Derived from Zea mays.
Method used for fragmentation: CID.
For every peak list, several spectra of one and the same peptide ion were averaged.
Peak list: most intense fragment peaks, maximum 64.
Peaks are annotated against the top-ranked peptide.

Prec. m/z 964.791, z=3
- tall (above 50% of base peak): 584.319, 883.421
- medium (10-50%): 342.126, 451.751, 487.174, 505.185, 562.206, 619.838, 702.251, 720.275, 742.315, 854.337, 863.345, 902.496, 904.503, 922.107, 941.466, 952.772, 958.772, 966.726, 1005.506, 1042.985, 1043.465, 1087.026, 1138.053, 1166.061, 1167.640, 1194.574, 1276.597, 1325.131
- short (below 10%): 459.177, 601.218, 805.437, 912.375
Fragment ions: y(7) 805.437, y(8) +P 902.496, y(8) 2+ 451.751, y(11) +PPA 1167.640, y(11) 2+ 584.319, y(12) 2+ +A 619.838, y(17) 2+ 941.466, y(18) 2+ +Q 1005.506, y(19) 2+ +Y 1087.026, y(21) 2+ +GT 1166.061, y(22) 2+ +G 1194.574, y(24) 3+ +PY 883.421, b(3) +EDP 342.126, b(4) +Y 505.185, b(5) +G 562.206, b(7) +GT 720.275, b(4)-H2O 487.174, b(6)-H2O 601.218, parent-H2O 3+ 958.772
Ranked matches:
  EDPYGGTYQSWQQNAPPAPPPEHVVK, 0.90
Theoretical neutral mass: 2891.3515 Da | Bond coverage: 11 of 25